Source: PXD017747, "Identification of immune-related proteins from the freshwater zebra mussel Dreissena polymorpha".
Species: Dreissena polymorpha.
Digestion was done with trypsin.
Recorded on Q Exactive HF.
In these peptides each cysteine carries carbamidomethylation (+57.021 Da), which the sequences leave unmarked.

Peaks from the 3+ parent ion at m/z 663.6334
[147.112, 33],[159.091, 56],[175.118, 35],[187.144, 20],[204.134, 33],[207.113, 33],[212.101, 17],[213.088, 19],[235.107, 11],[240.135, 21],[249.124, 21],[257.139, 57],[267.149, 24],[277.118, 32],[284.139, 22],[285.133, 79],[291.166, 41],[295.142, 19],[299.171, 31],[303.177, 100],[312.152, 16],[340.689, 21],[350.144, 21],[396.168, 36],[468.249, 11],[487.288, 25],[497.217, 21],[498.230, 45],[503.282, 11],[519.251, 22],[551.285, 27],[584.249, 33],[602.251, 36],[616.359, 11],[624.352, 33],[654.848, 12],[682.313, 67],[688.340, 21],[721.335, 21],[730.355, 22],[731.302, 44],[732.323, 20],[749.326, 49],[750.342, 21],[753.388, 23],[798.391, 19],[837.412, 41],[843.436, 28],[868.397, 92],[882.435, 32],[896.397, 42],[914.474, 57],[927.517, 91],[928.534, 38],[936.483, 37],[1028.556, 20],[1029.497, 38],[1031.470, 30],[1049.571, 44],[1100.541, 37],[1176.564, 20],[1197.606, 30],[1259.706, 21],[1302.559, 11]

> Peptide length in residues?
The peptide is 16 residues long.

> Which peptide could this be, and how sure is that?
HFETSFFFEEHM[Oxidation]ISGK (0.99)

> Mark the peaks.
a7 (868.397), b2 (285.133), a2 (257.139), b6 (749.326), b6-H2O (731.302), b7 (896.397), y3 (291.166), y9-CH4SO (1029.497), b3-H2O (396.168), b5 (602.251), y1 (147.112), b5-H2O (584.249), y2 (204.134), y8-CH4SO (882.435), y5 (551.285), y5-CH4SO (487.288), y7-CH4SO (753.388), y6 (688.340), b4-H2O (497.217), y10-CH4SO (1176.564)